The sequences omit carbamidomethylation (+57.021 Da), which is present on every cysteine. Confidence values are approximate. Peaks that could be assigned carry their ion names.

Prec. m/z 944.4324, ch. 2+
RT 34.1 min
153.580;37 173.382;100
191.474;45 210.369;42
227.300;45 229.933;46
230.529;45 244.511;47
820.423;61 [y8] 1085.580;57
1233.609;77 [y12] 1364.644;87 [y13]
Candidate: GATFM[+15.9949]MGQEVTELTGSGR
Est. probability: 60%
Competing matches: -
Precursor neutral mass: 1886.850 Da

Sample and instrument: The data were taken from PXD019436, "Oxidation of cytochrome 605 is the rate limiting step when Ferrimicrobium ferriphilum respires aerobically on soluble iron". This sample is of Ferrimicrobium acidiphilum DSM 19497 origin. The study asks which respiratory proteins let the acidophilic actinobacterium Ferrimicrobium acidiphilum oxidise extracellular ferrous iron, combining in situ absorbance kinetics on intact cells with genomic and proteomic analysis. For the proteome, a single cell pellet was digested and fractionated offline into 12 fractions, each analysed by LC-MS/MS. Sample conditions: strain: DSM 19497; material: cells. The protein sample was treated with trypsin for digestion. Instrument: Orbitrap Fusion; fragmentation: HCD.